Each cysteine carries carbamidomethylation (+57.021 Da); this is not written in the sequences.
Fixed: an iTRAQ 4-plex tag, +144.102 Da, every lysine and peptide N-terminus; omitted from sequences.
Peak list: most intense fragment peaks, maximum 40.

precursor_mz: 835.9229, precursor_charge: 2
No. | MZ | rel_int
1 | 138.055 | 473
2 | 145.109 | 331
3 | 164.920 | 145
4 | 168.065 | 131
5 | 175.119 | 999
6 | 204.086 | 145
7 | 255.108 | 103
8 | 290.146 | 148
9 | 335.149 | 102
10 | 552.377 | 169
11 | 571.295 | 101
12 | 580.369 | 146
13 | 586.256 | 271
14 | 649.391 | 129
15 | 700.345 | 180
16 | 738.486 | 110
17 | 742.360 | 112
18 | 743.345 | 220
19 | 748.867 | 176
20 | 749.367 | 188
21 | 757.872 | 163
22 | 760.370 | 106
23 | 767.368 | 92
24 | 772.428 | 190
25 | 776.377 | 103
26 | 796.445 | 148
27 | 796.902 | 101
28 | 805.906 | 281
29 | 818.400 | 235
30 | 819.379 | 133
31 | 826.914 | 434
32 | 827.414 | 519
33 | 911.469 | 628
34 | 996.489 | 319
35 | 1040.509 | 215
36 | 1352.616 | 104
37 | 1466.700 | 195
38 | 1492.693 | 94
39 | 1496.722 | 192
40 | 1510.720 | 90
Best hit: YKSEDEANRDR
Est. probability: 0.99
Mods: only the fixed ones | Molecular formula: C63[13C]6H111N21[15N]2O25 | Theoretical neutral mass: 1669.8263 Da | Mass error: +2.9 ppm | Bond coverage: 6 of 10 | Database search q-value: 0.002 | Order not shown by the fragments: Y1-K2, S3-E4, A7-R9
Peak identities:
175.119: y1
290.146: y2
760.370: y6
580.369: b2
796.445: b4
911.469: b5
1040.509: b6
1496.722: b10
748.867: b10++
742.360: y6-H2O
743.345: y6-NH3
649.391: b3-H2O
552.377: a2
826.914: precursor-H2O++
827.414: precursor-NH3++
145.109: tag ion
749.367: b10++ M+1

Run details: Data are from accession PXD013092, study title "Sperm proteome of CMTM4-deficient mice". Derived from Mus musculus. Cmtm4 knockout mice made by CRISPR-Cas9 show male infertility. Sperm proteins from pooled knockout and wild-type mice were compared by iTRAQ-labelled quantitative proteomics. Sample conditions: material: sperm; itraq mix: Cmtm4 knockout and wild type. Protein cleavage by trypsin. The peptides were measured on Q Exactive.